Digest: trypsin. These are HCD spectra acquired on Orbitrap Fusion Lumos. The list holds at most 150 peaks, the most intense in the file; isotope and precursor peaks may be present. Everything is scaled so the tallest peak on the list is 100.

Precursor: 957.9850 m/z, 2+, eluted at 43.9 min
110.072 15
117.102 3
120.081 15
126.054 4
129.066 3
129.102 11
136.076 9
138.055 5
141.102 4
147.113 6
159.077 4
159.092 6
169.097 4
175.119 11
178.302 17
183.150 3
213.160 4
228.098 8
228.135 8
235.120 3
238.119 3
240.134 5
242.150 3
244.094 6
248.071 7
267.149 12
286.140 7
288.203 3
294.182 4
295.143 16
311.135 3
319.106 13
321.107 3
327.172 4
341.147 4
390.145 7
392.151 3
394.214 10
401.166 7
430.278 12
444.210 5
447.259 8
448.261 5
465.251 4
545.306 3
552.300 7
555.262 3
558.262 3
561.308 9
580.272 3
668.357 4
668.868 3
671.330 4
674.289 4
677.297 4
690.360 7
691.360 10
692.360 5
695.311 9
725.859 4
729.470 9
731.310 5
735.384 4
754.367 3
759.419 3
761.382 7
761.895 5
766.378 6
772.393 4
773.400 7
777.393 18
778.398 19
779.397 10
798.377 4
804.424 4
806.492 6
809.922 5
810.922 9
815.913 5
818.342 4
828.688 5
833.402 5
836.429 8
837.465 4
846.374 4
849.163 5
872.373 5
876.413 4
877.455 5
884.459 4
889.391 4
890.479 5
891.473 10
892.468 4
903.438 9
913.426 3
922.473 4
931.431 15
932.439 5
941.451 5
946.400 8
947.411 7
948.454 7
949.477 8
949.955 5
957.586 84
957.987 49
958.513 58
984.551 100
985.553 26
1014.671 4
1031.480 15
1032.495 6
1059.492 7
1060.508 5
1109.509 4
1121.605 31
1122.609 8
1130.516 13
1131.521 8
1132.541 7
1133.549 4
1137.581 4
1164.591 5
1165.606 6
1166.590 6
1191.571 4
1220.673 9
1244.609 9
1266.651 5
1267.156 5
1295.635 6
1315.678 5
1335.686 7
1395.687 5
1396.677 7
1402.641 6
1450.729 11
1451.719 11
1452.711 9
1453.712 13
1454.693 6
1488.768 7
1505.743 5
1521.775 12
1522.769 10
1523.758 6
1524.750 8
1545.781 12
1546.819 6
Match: no peptide assigned
Precursor neutral mass: 1913.955 Da